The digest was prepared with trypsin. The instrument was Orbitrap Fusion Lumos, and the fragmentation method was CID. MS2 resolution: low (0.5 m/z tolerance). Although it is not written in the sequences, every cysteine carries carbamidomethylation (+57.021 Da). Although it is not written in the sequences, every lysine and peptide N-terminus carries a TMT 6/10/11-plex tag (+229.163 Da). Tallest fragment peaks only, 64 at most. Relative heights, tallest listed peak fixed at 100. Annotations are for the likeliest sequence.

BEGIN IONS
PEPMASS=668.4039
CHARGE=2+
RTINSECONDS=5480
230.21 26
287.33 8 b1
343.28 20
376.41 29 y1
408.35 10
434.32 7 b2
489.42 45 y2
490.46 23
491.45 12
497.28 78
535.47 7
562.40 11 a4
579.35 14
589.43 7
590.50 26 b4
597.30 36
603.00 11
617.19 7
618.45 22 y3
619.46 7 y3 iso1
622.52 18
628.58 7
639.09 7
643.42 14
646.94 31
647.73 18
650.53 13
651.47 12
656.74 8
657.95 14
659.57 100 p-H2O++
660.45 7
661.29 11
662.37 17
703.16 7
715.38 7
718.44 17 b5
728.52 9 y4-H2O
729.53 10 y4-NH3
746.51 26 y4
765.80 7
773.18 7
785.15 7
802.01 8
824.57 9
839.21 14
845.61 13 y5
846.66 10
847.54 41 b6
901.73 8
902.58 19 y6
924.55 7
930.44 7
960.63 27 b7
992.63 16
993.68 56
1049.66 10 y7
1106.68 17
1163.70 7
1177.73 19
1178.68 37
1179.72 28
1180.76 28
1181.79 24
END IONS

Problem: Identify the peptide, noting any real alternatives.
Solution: GFGVQELK
Probability: 99%